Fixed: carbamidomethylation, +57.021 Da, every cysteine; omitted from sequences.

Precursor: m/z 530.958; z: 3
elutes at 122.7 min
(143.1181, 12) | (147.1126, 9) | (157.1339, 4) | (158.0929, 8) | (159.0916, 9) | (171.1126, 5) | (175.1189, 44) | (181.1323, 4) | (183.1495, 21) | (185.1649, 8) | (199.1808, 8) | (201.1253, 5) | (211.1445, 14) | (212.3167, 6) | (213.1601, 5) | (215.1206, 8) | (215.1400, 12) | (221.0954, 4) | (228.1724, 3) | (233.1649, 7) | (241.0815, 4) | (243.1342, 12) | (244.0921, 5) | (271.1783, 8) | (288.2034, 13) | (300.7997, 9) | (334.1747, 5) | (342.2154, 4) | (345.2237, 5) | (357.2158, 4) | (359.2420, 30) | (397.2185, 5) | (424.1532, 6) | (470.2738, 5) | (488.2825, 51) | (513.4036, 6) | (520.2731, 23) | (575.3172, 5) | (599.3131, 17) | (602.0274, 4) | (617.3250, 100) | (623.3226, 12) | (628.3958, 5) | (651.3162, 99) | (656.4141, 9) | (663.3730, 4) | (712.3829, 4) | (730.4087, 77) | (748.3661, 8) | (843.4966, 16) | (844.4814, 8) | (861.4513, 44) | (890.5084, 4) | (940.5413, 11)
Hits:
1. KVEYMPLLEEALR: almost certain
PTMs: none | Chemical formula: C72H119N17O21S | Backbone bonds with an ion: 11 of 12 | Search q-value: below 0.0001 | Protein match: Acyl-CoA synthetase short-chain family member 3, mitochondrial (Acss3, A0A0G2K047) | Protein positions: 227-239 | Organism: Rattus norvegicus | Stretches of unproven order: K1-V2
Peak identities: 158.0929 (y(1)-NH3), 175.1189 (y(1)), 211.1445 (b(2)-NH3), 215.1400 (LE-CO internal), 228.1724 (b(2)), 243.1342 (LE internal), 271.1783 (y(2)-NH3), 288.2034 (y(2)), 342.2154 (y(3)-NH3), 357.2158 (b(3)), 359.2420 (y(3)), 424.1532 (EYM internal), 470.2738 (y(4)-H2O), 488.2825 (y(4)), 520.2731 (b(4)), 599.3131 (y(5)-H2O), 617.3250 (y(5)), 623.3226 (a(5)), 651.3162 (b(5)), 730.4087 (y(6)), 748.3661 (b(6)), 843.4966 (y(7)), 861.4513 (b(7)), 940.5413 (y(8))

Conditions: Biological source: Rattus norvegicus. Conditions of this sample: strain: Sprague-Dawley; material: liver; treatment: disulfiram; dose: 100 mg/kg body weight; medium: standard diet; time: 12 weeks. Protease: trypsin. The peptide ions were fragmented by HCD; the mass spectrometer was Q Exactive.